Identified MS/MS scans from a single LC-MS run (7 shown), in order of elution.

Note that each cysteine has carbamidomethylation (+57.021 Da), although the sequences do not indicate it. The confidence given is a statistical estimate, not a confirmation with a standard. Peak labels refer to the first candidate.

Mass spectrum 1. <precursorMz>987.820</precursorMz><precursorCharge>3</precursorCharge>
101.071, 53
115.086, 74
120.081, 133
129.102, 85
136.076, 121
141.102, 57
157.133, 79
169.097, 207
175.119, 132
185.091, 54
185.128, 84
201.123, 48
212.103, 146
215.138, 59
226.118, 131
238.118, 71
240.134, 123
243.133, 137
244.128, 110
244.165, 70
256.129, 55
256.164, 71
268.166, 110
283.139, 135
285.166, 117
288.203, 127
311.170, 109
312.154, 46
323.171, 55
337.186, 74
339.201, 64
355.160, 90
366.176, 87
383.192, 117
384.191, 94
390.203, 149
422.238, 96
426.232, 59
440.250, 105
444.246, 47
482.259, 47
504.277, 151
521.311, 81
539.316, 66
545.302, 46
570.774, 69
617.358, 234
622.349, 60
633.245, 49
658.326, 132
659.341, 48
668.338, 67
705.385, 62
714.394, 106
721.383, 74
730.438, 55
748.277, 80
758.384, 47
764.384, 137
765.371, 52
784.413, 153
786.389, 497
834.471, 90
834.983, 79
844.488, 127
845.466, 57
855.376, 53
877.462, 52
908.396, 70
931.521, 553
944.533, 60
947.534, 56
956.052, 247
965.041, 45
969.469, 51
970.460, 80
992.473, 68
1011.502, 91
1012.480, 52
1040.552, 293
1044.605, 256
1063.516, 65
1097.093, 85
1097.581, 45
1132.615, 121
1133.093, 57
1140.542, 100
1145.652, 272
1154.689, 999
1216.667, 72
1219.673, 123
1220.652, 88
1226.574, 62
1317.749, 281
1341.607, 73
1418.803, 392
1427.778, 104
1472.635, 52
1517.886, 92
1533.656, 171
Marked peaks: 101.071 a(2); 120.081 F immonium; 136.076 Y immonium; 175.119 y(1); 244.128 y(4)-17^2; 283.139 int(PNA); 285.166 b(3); 288.203 y(2); 355.160 int(EQP); 504.277 y(4); 570.774 b(10)^2; 617.358 y(5); 658.326 b(6); 705.385 y(13)-18^2; 714.394 y(13)^2; 730.438 y(6); 748.277 int(PQEYDD); 786.389 b(7); 844.488 y(7); 908.396 b(16)^2; 931.521 y(8); 1011.502 b(9); 1044.605 y(9); 1140.542 b(10); 1145.652 y(10); 1427.778 y(13); 1533.656 b(13)
Suggested sequence: AGRPFEQPQEYDDPNATISNILSELR as its M+1 isotope
Confidence: 0.90
Mods: none
Chemical formula: C128H198N36O45
Matched intensity: 35%
Protein match: Intraflagellar transport protein 57 homolog (IFT57, Q9NWB7)
Stretches of unproven order: A1-R3, P4-E6, P8-Q9, Y11-D13, P14-A16, S23-E24

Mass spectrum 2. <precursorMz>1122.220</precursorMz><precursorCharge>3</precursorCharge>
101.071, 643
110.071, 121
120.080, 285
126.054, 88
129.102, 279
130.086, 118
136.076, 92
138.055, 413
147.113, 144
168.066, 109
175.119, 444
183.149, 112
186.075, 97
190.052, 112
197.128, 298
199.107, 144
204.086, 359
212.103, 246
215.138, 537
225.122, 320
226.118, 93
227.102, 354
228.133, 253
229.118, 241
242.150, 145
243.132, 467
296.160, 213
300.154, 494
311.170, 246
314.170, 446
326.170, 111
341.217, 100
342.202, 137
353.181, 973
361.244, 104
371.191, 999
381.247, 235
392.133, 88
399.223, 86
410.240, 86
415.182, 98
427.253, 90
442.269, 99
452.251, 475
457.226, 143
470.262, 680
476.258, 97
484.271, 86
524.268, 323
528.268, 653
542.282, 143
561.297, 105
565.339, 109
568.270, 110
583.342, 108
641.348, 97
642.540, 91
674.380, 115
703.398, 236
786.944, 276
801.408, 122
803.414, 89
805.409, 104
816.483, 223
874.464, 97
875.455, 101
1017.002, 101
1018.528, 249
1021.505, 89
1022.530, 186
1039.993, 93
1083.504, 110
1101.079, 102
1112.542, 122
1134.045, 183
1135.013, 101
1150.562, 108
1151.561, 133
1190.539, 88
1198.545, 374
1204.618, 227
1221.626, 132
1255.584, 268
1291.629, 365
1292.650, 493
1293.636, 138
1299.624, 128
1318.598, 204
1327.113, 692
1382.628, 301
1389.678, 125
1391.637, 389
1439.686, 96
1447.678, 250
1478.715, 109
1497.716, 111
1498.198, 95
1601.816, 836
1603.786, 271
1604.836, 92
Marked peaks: 101.071 Q immonium; 120.080 F immonium; 175.119 y(1); 215.138 a(2); 225.122 b(2)-18; 243.132 b(2); 296.160 int(AEL-18); 314.170 int(AEL); 341.217 int(LQV); 353.181 b(3)-18; 371.191 b(3); 452.251 b(4)-18; 470.262 b(4); 561.297 y(4); 565.339 b(5)-18; 583.342 b(5); 674.380 y(5); 803.414 y(6); 874.464 y(7); 1039.993 y(18)^2; 1083.504 y(19)^2; 1134.045 y(20)^2; 1150.562 y(9); 1151.561 y(9)+i; 1198.545 y(21)^2; 1221.626 y(10); 1292.650 y(11); 1318.598 y(24)-17^2; 1327.113 y(24)^2; 1382.628 y(25)-17^2; 1447.678 y(26)^2; 1478.715 y(12)
Suggested sequence: ELQVLQGSLETSAQSEANWAAEFAELEKER as its M+1 isotope
Confidence: 0.90
Mods: none
Chemical formula: C145H227N39O53
Matched intensity: 45%
Protein match: Huntingtin-interacting protein 1 (HIP1, O00291)
Stretches of unproven order: E1-L2, G7-L9, A13-N18, E22-F23, E27-E29

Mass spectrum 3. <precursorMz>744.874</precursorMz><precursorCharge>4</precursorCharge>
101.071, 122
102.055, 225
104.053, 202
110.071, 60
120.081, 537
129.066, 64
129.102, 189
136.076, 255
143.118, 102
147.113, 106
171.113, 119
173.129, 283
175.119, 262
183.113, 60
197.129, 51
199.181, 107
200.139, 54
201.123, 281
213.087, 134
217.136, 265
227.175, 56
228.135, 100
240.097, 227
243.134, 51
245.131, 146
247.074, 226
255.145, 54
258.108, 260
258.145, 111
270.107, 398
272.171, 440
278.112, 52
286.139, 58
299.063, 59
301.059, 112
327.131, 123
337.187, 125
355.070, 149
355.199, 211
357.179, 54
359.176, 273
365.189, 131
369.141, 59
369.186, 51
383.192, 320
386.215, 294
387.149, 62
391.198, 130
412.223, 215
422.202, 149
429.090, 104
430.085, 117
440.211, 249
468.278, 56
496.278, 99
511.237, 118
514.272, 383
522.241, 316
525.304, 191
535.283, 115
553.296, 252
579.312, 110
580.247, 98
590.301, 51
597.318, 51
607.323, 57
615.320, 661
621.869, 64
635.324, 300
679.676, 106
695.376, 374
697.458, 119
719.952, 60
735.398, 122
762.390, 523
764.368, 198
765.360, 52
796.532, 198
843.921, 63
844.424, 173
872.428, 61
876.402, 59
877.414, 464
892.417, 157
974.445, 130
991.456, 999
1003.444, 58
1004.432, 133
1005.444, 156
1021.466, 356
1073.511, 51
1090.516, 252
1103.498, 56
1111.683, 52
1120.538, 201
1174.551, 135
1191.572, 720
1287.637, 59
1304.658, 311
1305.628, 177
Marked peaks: 101.071 Q immonium; 102.055 E immonium; 104.053 M immonium; 120.081 F immonium; 136.076 Y immonium; 143.118 int(IG-28); 171.113 int(IG); 173.129 int(TV-28); 175.119 y(1); 183.113 int(TV-18); 199.181 int(LI-28); 200.139 int(LN-28); 201.123 int(TV); 213.087 int(PD); 217.136 a(2); 227.175 int(LI); 228.135 int(LN); 240.097 int(EQ-18); 243.134 int(IE); 245.131 b(2); 255.145 y(2)-17; 258.108 int(EQ); 270.107 int(GPD); 272.171 y(2); 278.112 int(NY); 286.139 int(DGL); 327.131 int(GPDG); 357.179 int(QEV); 359.176 b(3); 369.141 int(EQE-18); 369.186 y(3)-17; 383.192 int(IGPD); 386.215 y(3); 387.149 int(EQE); 391.198 int(LNY); 496.278 int(PDGLI); 514.272 y(4); 522.241 b(4); 597.318 y(5)-18; 607.323 a(5); 615.320 y(5); 635.324 b(5); 762.390 y(6); 764.368 b(6); 843.921 y(15)^2; 872.428 y(16)^2; 877.414 y(7); 892.417 b(7); 991.456 y(8); 1003.444 b(8)-18; 1004.432 b(8)-17; 1005.444 b(8)-17+i; 1021.466 b(8); 1073.511 y(9)-17; 1090.516 y(9); 1103.498 b(9)-17; 1120.538 b(9); 1174.551 y(10)-17; 1191.572 y(10); 1287.637 y(11)-17; 1304.658 y(11)
Suggested sequence: MLNYIEQEVIGPDGLITVNDFTQNPR
Confidence: 0.99
Mods: none
Chemical formula: C131H206N34O43S
Matched intensity: 72%
Protein match: Ropporin-1B (ROPN1B, Q9BZX4)
Stretches of unproven order: M1-L2, P12-L15

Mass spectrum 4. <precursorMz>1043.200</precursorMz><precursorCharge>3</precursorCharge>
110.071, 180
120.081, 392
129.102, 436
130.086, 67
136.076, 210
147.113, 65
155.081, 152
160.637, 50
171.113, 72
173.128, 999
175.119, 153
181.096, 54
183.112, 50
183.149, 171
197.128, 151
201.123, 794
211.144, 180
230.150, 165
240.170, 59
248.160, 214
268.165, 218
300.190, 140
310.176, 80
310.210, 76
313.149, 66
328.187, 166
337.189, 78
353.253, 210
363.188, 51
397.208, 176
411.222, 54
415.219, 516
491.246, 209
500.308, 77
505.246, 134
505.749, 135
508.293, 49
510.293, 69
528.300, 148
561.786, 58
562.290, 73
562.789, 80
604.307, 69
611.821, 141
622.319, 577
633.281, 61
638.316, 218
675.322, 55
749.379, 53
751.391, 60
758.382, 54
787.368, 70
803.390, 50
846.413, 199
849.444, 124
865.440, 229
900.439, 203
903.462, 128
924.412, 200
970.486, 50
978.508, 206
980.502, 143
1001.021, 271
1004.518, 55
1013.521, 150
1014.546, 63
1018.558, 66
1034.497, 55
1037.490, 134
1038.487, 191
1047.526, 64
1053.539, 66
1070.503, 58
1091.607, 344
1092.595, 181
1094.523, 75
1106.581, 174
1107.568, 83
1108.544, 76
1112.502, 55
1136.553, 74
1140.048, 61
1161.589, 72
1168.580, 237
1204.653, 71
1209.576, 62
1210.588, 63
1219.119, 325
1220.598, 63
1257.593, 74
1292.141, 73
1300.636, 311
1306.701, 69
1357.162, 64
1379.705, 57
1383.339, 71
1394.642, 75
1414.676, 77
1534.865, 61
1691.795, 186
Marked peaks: 120.081 F immonium; 129.102 y(1)-18; 130.086 y(1)-17; 136.076 Y immonium; 147.113 y(1); 173.128 a(2); 183.112 b(2)-18; 201.123 b(2); 230.150 y(2)-18; 248.160 y(2); 300.190 b(3); 328.187 int(IVD); 363.188 y(3); 397.208 b(4)-18; 415.219 b(4); 491.246 y(4); 500.308 a(5); 510.293 b(5)-18; 528.300 b(5); 638.316 y(5); 751.391 y(6); 849.444 b(8); 865.440 y(7); 978.508 y(8); 1034.497 b(10); 1047.526 y(18)^2; 1091.607 y(9); 1168.580 y(21)^2; 1210.588 y(22)-17^2; 1219.119 y(22)^2; 1292.141 y(23)-17^2; 1300.636 y(23)^2; 1357.162 y(24)^2; 1414.676 y(25)^2; 1534.865 y(13)
Suggested sequence: SIVDLYTGNAEEDADTKTLLLNIFQDTK
Confidence: 0.90
Mods: none
Chemical formula: C137H219N33O50
Matched intensity: 51%
Protein match: ERO1-like protein beta (ERO1B, Q86YB8)
Stretches of unproven order: S1-I2, N9-A10, E11-D15, T16-L19
Probable co-eluting peptide: LPGISETAMIFAGVDVTKEPIPVLPTVHYNMGGIPTNYK [z=4] - 211.144 b(2); 268.165 b(3); 310.176 y(2); 622.319 y(5); 1094.523 y(10); 1257.593 y(11); 1394.642 y(12)

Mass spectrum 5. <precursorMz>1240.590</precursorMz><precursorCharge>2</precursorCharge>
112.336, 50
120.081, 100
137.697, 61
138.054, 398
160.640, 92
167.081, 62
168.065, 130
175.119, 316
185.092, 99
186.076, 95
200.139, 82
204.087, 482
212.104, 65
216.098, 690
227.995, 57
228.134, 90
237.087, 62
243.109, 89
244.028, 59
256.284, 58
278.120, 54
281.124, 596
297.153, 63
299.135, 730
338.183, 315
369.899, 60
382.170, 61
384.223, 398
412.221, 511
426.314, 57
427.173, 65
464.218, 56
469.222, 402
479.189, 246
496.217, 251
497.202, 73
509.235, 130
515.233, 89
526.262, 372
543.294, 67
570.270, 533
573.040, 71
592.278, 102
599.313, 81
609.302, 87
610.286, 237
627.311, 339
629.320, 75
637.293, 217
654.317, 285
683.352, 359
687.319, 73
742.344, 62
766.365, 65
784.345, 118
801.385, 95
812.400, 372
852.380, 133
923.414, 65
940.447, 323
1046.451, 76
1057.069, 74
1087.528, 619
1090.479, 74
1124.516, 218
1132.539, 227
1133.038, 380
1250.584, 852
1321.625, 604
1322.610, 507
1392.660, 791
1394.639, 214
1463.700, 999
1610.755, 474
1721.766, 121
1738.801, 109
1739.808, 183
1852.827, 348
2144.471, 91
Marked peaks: 120.081 F immonium; 167.081 int(PS-18); 175.119 y(1); 185.092 int(PS); 200.139 int(NI-28); 212.104 int(NP); 216.098 b(2); 228.134 int(NI); 243.109 int(NQ); 281.124 int(NPS-18); 299.135 int(NPS); 338.183 y(2); 382.170 b(4)-18; 412.221 int(PSNI); 469.222 y(3); 496.217 b(5)-18; 497.202 b(5)-17; 526.262 int(PSNIN); 570.270 y(4); 599.313 a(6); 609.302 b(6)-18; 610.286 b(6)-17; 627.311 b(6); 654.317 int(PSNINQ); 683.352 y(5); 812.400 y(6); 852.380 b(8)-17; 923.414 y(7)-17; 940.447 y(7); 1087.528 b(10); 1132.539 y(19)^2; 1133.038 y(19)^2+i; 1250.584 y(9); 1321.625 y(10); 1392.660 b(13); 1463.700 y(12); 1610.755 y(13); 1738.801 y(14); 1739.808 y(14)+i
Suggested sequence: TNPSNINQFAAAYFQELTMYR as its M+1 isotope
Confidence: 0.85
Runners-up: something else, probability 0.15
Mods: none
Chemical formula: C111H163N29O34S
Matched intensity: 70%
Protein match: Calcium-binding tyrosine phosphorylation-regulated protein (CABYR, O75952)
Stretches of unproven order: T1-N2, P3-I6

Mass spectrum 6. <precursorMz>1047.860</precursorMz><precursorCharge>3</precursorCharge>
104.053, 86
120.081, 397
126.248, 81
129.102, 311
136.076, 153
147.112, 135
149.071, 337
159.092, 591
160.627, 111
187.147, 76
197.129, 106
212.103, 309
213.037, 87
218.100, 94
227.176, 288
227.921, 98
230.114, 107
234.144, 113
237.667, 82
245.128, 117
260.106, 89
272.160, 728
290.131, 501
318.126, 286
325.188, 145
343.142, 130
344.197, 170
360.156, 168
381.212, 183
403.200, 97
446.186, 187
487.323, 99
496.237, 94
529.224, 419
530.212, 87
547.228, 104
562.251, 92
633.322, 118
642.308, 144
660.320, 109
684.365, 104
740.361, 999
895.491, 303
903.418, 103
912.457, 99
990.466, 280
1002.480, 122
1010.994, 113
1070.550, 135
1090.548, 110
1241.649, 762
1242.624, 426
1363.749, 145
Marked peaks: 104.053 M immonium; 120.081 F immonium; 129.102 y(1)-18; 136.076 Y immonium; 147.112 y(1); 159.092 W immonium; 212.103 int(QT-18); 230.114 int(QT); 234.144 y(2); 245.128 int(PF); 260.106 int(MQ); 272.160 int(LSA); 290.131 a(2); 318.126 b(2); 344.197 int(PFV); 360.156 int(PFD); 381.212 y(3); 446.186 b(3); 496.237 y(4); 529.224 b(4)-18; 530.212 b(4)-17; 547.228 b(4); 642.308 b(5)-18; 660.320 b(5); 740.361 y(6); 903.418 y(7); 912.457 b(17)-17^2; 990.466 y(8); 1241.649 y(23)^2
Suggested sequence: WMQTIPFVLSASLHGGDLVVSYPFDFSK
Confidence: 0.90
Mods: none
Chemical formula: C149H217N33O40S
Matched intensity: 69%
Protein match: Carboxypeptidase Z (CPZ, Q66K79)
Stretches of unproven order: W1-M2, P6-V20, P23-F24

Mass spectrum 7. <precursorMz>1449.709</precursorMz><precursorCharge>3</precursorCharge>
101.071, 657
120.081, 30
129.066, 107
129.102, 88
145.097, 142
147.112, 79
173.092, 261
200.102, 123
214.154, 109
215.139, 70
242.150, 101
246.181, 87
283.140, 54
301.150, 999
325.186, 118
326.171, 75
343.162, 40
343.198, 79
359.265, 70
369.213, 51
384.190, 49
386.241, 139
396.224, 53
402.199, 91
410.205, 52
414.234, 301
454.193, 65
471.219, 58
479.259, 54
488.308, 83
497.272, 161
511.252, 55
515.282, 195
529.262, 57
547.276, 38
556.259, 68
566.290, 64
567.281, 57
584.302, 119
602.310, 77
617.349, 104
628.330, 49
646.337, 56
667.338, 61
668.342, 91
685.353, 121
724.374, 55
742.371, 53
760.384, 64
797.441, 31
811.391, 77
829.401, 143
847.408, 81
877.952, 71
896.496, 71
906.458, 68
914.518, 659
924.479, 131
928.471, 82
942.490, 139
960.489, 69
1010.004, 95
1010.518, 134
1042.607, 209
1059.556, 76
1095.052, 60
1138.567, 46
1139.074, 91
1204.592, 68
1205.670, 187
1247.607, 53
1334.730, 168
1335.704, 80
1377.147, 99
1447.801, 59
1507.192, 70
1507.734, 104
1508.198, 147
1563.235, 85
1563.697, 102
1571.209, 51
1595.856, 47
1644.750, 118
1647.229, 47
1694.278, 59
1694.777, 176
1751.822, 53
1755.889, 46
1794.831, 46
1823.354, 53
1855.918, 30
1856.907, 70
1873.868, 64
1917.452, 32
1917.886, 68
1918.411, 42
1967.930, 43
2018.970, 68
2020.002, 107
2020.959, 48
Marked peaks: 101.071 Q immonium; 120.081 F immonium; 129.102 y(1)-18; 145.097 a(2); 147.112 y(1); 173.092 b(2); 200.102 int(AQ); 214.154 int(QI-28); 215.139 int(IT); 242.150 int(QI); 246.181 y(2); 283.140 b(3)-18; 301.150 b(3); 325.186 int(QIT-18); 343.198 int(QIT); 359.265 y(3); 386.241 a(4); 396.224 b(4)-18; 414.234 b(4); 488.308 y(4); 497.272 b(5)-18; 515.282 b(5); 556.259 int(PTVEE); 584.302 b(6)-18; 602.310 b(6); 617.349 y(5); 685.353 b(7)-18; 742.371 b(8)-18; 760.384 b(8); 829.401 b(9)-18; 847.408 b(9); 877.952 y(14)^2; 896.496 y(8)-18; 914.518 y(8); 928.471 y(15)^2; 942.490 b(10)-18; 960.489 b(10); 1010.004 y(16)^2; 1042.607 y(9); 1059.556 b(11); 1095.052 y(18)^2; 1138.567 y(19)^2; 1139.074 y(19)^2+i; 1205.670 y(10); 1247.607 y(21)^2; 1334.730 y(11); 1447.801 y(12); 1507.192 y(25)^2; 1644.750 y(27)^2; 1855.918 y(15); 1856.907 b(33)-18^2
Suggested sequence: TAQITSTGSLVFQNFEESMSGIYTCFLEYKPTVEEIVK
Confidence: 0.99
Mods: only the fixed ones
Chemical formula: C195H300N44O64S2
Matched intensity: 68%
Protein match: Zona pellucida-binding protein 1 (ZPBP, Q9BS86)
Stretches of unproven order: T1-A2, T7-G8, F12-Q13, N14-E17, S18-M19, G21-I22, C25-F26, P31-V33

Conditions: Sample origin: Homo sapiens. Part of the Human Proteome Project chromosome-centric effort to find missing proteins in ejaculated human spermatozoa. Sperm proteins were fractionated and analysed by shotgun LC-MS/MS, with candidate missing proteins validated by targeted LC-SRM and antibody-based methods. Sample conditions: material: ejaculated spermatozoa. Digested with trypsin. The technique used to fragment the peptides was HCD.